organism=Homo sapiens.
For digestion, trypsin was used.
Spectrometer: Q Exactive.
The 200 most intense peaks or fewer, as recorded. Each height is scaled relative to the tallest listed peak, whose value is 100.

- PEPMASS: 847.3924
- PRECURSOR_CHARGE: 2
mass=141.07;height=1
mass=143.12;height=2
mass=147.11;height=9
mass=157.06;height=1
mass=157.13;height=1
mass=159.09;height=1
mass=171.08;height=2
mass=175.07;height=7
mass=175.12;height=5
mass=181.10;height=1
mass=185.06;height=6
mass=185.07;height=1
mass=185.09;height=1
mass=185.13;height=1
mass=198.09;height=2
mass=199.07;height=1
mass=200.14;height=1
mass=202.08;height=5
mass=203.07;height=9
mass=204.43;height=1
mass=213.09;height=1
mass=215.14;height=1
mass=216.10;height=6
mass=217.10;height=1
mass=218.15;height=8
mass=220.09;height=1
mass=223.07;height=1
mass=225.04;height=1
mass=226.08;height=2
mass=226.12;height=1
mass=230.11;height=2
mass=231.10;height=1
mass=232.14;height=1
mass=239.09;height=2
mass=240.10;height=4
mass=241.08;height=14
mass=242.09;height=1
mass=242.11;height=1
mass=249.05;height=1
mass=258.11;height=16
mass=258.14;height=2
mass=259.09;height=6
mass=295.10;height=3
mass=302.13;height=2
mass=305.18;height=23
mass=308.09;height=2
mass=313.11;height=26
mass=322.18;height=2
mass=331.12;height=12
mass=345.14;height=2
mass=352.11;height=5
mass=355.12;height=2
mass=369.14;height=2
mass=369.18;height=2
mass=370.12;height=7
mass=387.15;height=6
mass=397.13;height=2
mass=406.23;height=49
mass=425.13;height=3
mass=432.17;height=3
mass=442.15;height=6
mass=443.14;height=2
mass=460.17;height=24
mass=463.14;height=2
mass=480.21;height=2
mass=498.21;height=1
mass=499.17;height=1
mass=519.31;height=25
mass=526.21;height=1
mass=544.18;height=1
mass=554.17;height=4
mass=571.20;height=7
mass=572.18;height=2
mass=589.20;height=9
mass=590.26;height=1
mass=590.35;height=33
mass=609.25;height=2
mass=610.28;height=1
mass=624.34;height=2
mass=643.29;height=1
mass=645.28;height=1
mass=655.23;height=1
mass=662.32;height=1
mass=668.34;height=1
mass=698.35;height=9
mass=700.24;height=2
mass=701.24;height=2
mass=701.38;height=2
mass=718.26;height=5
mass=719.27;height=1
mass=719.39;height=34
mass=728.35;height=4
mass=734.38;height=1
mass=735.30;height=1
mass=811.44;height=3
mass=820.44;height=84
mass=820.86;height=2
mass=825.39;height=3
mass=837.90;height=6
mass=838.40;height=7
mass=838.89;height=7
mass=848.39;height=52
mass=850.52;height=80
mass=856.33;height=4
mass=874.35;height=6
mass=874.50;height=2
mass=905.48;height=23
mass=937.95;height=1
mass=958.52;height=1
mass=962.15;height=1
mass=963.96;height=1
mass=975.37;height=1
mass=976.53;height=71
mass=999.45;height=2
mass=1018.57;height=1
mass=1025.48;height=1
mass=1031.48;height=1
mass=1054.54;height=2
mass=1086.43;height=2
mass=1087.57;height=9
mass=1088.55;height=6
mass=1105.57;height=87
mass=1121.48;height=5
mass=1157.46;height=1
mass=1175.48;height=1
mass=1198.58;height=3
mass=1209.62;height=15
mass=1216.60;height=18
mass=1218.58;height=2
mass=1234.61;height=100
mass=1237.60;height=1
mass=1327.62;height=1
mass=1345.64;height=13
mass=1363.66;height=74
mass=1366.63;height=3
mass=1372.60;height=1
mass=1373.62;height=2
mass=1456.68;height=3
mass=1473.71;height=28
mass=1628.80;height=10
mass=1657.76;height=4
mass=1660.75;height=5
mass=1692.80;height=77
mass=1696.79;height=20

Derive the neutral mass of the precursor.
Using (m/z − 1.00728) × 2, the mass is 1692.770 Da.

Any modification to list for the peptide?
Yes, it carries formylation on K7.

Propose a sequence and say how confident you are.
DSQEEEK[+27.9949]TEALTSAK
P(correct): 90%

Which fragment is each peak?
y1 147.11 | int. AL-CO 157.13 | a2 175.07 | b2-H2O 185.06 | int. AL 185.13 | int. SQ-H2O 198.09 | y2-H2O 200.14 | b2 203.07 | int. TE-H2O 213.09 | int. LT 215.14 | int. SQ 216.10 | int. SQ iso1 217.10 | y2 218.15 | int. QE-CO 230.11 | int. TE 231.10 | int. QE-H2O 240.10 | int. EE-H2O 241.08 | int. EE-H2O iso1 242.09 | int. QE 258.11 | int. K[+27.9949]T 258.14 | int. EE 259.09 | int. TEA 302.13 | y3 305.18 | b3-H2O 313.11 | b3 331.12 | int. SQE 345.14 | int. QEE 387.15 | y4 406.23 | a4 432.17 | b4-H2O 442.15 | b4-NH3 443.14 | b4 460.17 | y5 519.31 | b5-H2O 571.20 | b5-NH3 572.18 | b5 589.20 | y6 590.35 | b6-H2O 700.24 | y7-H2O 701.38 | b6 718.26 | y7 719.39 | y8 820.44 | p-NH3^2 838.89 | b7-H2O 856.33 | b7 874.35 | y9-H2O 958.52 | y9 976.53 | b9-H2O 1086.43 | y10-H2O 1087.57 | y10-NH3 1088.55 | y10 1105.57 | b10-H2O 1157.46 | b10 1175.48 | y11-H2O 1216.60 | y11 1234.61 | y12-H2O 1345.64 | y12 1363.66 | y13-H2O 1473.71

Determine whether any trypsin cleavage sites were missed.
No site was missed.

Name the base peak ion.
m/z 1234.61 is due to y11, that is, the last 11 residues (EEKTEALTSAK), charge 1+.

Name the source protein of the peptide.
Gelsolin (GSN, P06396), residues 714 to 728 (other genes whose proteins hold it: 1).